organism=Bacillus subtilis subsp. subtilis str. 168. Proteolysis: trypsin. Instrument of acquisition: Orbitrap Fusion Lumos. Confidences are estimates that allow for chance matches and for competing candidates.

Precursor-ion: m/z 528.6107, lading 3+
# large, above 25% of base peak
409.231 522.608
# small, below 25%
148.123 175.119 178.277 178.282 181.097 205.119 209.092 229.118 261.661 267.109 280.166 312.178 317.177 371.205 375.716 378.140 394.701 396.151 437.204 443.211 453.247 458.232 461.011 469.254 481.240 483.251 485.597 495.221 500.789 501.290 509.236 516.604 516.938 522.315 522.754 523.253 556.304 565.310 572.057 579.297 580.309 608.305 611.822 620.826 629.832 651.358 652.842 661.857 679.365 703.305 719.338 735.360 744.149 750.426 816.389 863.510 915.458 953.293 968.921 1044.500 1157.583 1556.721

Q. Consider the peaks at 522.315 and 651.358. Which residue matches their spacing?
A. A gap of 129.043 fits glutamate (E), residue mass 129.043.

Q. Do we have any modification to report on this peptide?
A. None to report.

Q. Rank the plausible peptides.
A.
- EPVEEHIVELPHR | 0.99

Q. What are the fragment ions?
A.
y1	175.119
y3(2+)	205.119
b2-H2O	209.092
int. VE	229.118
y4(2+)	261.661
int. EH	267.109
y2	312.178
y5-H2O(2+)	317.177
y6(2+)	375.716
int. EEH-H2O	378.140
int. EEH	396.151
y3	409.231
b4-H2O	437.204
y11(3+)	453.247
b8-H2O(2+)	458.232
y12(3+)	485.597
int. VEEH	495.221
y8(2+)	500.789
y8(2+) M+1	501.290
int. EEHI	509.236
y4	522.315
prec-H2O(3+)	522.608
b9-H2O(2+)	522.754
y9-H2O(2+)	556.304
y9(2+)	565.310
b10-H2O(2+)	579.297
y10-H2O(2+)	620.826
y10(2+)	629.832
y5	651.358
y11(2+)	679.365
b6-H2O	703.305
y6	750.426
b7-H2O	816.389
y7	863.510
b8-H2O	915.458
b9-H2O	1044.500
b10-H2O	1157.583